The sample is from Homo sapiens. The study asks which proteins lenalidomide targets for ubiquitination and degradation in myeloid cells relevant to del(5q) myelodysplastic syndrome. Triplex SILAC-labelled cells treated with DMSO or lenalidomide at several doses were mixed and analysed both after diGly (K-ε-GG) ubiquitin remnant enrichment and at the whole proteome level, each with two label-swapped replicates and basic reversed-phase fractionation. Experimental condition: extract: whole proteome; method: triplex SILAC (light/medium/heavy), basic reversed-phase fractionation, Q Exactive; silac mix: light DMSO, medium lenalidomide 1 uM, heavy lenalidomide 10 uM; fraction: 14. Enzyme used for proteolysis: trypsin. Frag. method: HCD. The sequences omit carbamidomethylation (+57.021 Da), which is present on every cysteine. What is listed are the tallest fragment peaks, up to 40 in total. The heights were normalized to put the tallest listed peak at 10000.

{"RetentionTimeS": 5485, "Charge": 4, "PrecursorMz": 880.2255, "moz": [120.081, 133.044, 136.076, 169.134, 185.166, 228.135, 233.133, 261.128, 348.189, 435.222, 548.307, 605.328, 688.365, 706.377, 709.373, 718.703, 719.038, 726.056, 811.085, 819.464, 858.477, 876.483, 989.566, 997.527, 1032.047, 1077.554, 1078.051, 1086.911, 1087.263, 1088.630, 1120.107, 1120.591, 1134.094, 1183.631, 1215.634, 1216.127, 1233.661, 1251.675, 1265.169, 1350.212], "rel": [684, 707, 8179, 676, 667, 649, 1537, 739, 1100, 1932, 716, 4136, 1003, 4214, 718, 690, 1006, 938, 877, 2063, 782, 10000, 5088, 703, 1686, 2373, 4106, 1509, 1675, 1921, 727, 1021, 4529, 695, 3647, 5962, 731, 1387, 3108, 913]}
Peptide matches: {"M[+15.9949]LGNLLRPPYERPELPTCLYVIGLTGISGSGK": "90%"}
Mods: oxidation on M1 | Elemental formula: C157H257N41O46S2 | Precursor mass error: +7.3 ppm | Share of listed intensity explained: 84% | Bonds covered: 13 of 31 | Source protein: Bifunctional coenzyme A synthase (COASY, Q13057) | Position in protein: 340-371 | Organism: Homo sapiens | Measured neutral mass: 3516.873 Da
Identified fragments: y10 (876.483), imm(Y) (136.076), b20 2+ isotope (1216.127), y11 (989.566), b19 2+ (1134.094), y8 (706.377), y7 (605.328), b18 2+ isotope (1078.051), b20 2+ (1215.634), b21 2+ (1265.169), b18 2+ (1077.554), y9 (819.464), y5 (435.222), y12 (1088.630), a2 (233.133), y4 (348.189), b18 3+ isotope (719.038), y8-H2O (688.365), b23 2+ (1350.212), y10-H2O (858.477), b2 (261.128), y6 (548.307), imm(C(cam)) (133.044), b17 2+ (997.527), b18 3+ (718.703), internal NL (228.135)